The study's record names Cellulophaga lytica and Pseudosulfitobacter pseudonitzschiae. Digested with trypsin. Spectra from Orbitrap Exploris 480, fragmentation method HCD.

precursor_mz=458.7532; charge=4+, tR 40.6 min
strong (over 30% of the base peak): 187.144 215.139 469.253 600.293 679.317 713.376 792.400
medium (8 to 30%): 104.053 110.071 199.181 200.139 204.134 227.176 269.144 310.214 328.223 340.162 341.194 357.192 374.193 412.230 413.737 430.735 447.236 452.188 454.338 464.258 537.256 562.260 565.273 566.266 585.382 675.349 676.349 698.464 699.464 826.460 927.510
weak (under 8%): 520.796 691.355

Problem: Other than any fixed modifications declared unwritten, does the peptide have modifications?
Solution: Modifications to report: none.

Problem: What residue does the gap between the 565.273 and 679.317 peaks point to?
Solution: The interval measures 114.044 and matches asparagine (N), residue mass 114.043.

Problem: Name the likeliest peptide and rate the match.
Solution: {"AAHGDINLITLLMGAHGK": "99%"}

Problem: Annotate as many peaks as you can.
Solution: {"y2": 204.134, "y3": 341.194, "y4": 412.230, "y5": 469.253, "y6": 600.293, "y7": 713.376, "y7++": 357.192, "y8": 826.460, "y8++": 413.737, "y9": 927.510, "y9++": 464.258, "y10++": 520.796, "b5": 452.188, "b6": 565.273, "b7": 679.317, "b7++": 340.162, "b8": 792.400, "internal IT-CO": 187.144, "internal LI-CO": 199.181, "internal IT": 215.139, "internal LI": 227.176, "internal LIT-H2O": 310.214, "internal LIT": 328.223, "imm(M)": 104.053, "imm(H)": 110.071}